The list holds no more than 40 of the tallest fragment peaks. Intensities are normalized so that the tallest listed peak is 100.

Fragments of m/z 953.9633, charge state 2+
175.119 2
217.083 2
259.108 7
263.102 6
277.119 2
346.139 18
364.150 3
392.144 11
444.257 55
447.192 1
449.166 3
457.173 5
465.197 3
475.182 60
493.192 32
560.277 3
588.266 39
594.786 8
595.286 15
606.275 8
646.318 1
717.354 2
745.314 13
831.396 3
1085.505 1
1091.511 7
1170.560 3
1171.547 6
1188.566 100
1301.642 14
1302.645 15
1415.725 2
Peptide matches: {"[Acetyl]-SFDTILPPYNASDPTAR": "99%"}
Theoretical neutral mass: 1905.9109 Da
Precursor mass error: +0.6 ppm
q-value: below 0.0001
Protein: Trafficking protein particle complex subunit 6B (SMACR_07105, A0A8S8ZRC0)
Protein positions: 2-18
Protein's organism: Sordaria macrospora
Measured neutral mass: 1905.912 Da
Order not fixed by the main ion series: S1-F2, P8-Y9, S12-D13, P14-A16
Peaks accounted for:
y1 175.119
internal DT 217.083
b2-H2O 259.108
internal FD 263.102
b2 277.119
a3 364.150
b3 392.144
y4 444.257
a4 465.197
b4-H2O 475.182
b4 493.192
b5-H2O 588.266
y11^2 594.786
b5 606.275
y6 646.318
y7 717.354
y8 831.396
y10 1091.511
y11-H2O 1170.560
y11-NH3 1171.547
y11 1188.566
y12 1301.642
y12 13C 1302.645

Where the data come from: The analysed material came from Sordaria macrospora. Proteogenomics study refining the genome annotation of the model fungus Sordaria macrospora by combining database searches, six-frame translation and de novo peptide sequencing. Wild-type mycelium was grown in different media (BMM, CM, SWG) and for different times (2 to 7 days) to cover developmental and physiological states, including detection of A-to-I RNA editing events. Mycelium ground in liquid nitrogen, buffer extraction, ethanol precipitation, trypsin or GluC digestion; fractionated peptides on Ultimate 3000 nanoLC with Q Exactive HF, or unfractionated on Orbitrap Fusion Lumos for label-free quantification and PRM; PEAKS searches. Conditions of this sample: strain: R19027 (wild type); genotype: wild type; genome: PRJNA391581; material: mycelium; time: 7 days; medium: BMM liquid medium; method: trypsin digestion, pH 8. Digestion of the proteins employed trypsin.